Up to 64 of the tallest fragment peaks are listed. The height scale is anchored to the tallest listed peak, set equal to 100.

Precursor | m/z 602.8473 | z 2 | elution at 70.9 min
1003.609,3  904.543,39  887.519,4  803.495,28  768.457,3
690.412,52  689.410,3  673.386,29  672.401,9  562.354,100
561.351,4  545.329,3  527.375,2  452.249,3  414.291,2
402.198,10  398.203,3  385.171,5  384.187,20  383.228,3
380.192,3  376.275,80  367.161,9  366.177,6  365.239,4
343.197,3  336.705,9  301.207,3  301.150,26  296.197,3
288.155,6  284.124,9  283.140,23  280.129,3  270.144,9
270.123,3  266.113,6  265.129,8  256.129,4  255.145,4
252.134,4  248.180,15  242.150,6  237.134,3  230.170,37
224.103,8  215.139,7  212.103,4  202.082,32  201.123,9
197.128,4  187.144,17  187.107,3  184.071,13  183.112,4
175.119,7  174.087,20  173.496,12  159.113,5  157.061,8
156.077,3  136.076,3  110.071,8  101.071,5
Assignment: NSVTLQWK(tmt)
Estimated confidence: 99%
Mods: a TMT 6/10/11-plex tag on K8
Elemental formula: C52[13C]4H90N13[15N]O15
Theoretical neutral mass: 1203.6815 Da
Mass error: -1.2 ppm
Matched intensity: 79%
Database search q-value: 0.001
Measured neutral mass: 1203.680 Da
Residues the ladder does not order: N1-S2
Ions assigned: [(376.275, "y1"), (562.354, "y2"), (690.412, "y3"), (803.495, "y4"), (904.543, "y5"), (1003.609, "y6"), (202.082, "b2"), (301.150, "b3"), (402.198, "b4"), (545.329, "y2-NH3"), (672.401, "y3-H2O"), (673.386, "y3-NH3"), (887.519, "y5-NH3"), (184.071, "b2-H2O"), (283.140, "b3-H2O"), (284.124, "b3-NH3"), (384.187, "b4-H2O"), (385.171, "b4-NH3"), (174.087, "a2"), (159.113, "internal SV-CO"), (183.112, "internal VT-H2O"), (187.107, "internal SV"), (187.144, "internal TL-CO"), (197.128, "internal TL-H2O"), (201.123, "internal VT"), (215.139, "internal TL"), (242.150, "internal LQ"), (270.144, "internal SVT-H2O"), (288.155, "internal SVT"), (343.197, "internal TLQ"), (101.071, "imm. Q"), (230.170, "cleaved tag")]

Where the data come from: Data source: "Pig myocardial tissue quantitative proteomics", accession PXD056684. This sample is of Sus scrofa domesticus origin. The sample: strain: Large White; material: myocardial tissue. The protein sample was treated with trypsin for digestion. Spectra from Orbitrap Fusion, fragmentation method HCD.